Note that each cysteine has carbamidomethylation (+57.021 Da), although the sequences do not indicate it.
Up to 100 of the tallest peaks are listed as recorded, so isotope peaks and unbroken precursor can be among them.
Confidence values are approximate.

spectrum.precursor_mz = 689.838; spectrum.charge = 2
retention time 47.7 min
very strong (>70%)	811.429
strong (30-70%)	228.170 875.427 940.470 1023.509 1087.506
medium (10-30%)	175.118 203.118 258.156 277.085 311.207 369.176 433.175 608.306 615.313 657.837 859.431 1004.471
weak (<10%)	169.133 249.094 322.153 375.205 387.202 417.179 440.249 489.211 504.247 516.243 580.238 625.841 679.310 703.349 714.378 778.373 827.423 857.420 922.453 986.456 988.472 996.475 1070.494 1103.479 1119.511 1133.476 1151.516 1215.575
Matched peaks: 175.118: y1+, 228.170: b2+, 258.156: y2-CH4SO+, 311.207: b3-CH4SO+, 322.153: y2+, 375.205: b3+, 440.249: b4-CH4SO+, 504.247: b4+, 516.243: y4-CH4SO+, 580.238: y4+, 657.837: precursor-CH4SO++, 679.310: y5+, 714.378: y6-CH4SO+, 778.373: y6+, 811.429: y7-CH4SO+, 857.420: y7-H2O+, 875.427: y7+, 940.470: y8-CH4SO+, 986.456: y8-H2O+, 1004.471: y8+, 1087.506: y9-CH4SO+
Peptide matches:
- VKM(+15.99)EPVVEEM(+15.99)R	very strong, 99%
Modified residues: oxidation on M3 and oxidation on M10
Calculated monoisotopic mass: 1377.6632 Da
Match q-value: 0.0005
Source protein: Apolipoprotein A-I (APOA1, B5XBH3)
Protein positions: 159-169
Species: Salmo salar
Precursor neutral mass: 1377.661 Da

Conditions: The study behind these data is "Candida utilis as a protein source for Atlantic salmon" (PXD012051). The material is from Salmo salar. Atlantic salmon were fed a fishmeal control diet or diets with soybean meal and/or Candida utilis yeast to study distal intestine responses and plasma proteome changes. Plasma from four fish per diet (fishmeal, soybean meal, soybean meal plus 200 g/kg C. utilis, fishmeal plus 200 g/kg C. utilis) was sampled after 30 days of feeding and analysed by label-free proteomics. Sample details: material: blood plasma. Peptides were produced with trypsin as the protease. Measured on Q Exactive.